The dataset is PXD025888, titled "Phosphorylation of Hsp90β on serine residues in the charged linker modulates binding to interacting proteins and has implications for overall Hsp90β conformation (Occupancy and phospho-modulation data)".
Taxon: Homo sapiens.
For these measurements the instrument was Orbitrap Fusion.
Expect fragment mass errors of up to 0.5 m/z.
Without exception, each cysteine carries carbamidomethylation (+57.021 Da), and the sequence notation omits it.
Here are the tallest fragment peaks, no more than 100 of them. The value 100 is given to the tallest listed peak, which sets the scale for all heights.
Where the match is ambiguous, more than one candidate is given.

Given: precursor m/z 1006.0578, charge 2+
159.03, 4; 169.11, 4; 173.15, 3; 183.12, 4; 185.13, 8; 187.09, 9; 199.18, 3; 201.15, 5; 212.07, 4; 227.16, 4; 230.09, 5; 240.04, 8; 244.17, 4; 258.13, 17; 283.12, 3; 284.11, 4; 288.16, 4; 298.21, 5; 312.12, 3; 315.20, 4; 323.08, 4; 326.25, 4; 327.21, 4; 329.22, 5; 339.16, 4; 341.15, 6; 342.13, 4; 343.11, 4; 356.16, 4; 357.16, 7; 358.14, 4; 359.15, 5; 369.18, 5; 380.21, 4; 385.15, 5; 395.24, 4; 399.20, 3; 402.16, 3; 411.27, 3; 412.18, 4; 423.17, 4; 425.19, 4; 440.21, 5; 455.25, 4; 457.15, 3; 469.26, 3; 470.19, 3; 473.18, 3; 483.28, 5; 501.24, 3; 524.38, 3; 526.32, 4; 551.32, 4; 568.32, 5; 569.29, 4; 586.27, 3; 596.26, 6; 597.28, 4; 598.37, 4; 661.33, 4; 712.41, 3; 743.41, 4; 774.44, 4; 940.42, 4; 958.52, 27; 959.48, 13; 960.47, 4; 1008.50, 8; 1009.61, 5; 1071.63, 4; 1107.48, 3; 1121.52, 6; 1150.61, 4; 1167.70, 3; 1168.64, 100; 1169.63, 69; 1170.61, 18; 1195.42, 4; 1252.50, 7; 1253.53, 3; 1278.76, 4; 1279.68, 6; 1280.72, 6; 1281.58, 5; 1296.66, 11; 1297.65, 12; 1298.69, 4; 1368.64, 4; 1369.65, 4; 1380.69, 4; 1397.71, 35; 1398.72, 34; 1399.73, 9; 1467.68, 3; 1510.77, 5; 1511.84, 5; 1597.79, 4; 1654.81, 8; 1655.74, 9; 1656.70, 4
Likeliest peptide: GEAVGSITQPLPSSYLIIR[+10.0083]
Certainty: confident, 99%
Monoisotopic mass: 2010.1025 Da; Mass error: -0.7 ppm; Matched intensity: 60%; Bond coverage: 15 of 18; Source protein: Oxysterol-binding protein-related protein 8 (OSBPL8, Q9BZF1); Location: 228-246; Organism: Homo sapiens; Precursor neutral mass: 2010.101 Da; Order not fixed by the main ion series: G1-E2, P12-S13, S14-Y15
Assigned peaks: a2 159.03; b2-H2O 169.11; y1 185.13; b2 187.09; a3 230.09; b3-H2O 240.04; b3 258.13; y2 298.21; a4 329.22; b4-H2O 339.16; b4 357.16; y3 411.27; a6 473.18; b6-H2O 483.28; b6 501.24; y4 524.38; a7 586.27; b7-H2O 596.26; y6 774.44; y8 958.52; y8 13C 959.48; y9 1071.63; y10 1168.64; y10 13C 1169.63; y11-H2O 1278.76; y11-NH3 1279.68; y11 1296.66; y12-NH3 1380.69; y12 1397.71; y12 13C 1398.72; y13 1510.77; y13 13C 1511.84; y14 1597.79; y15 1654.81; y15 13C 1655.74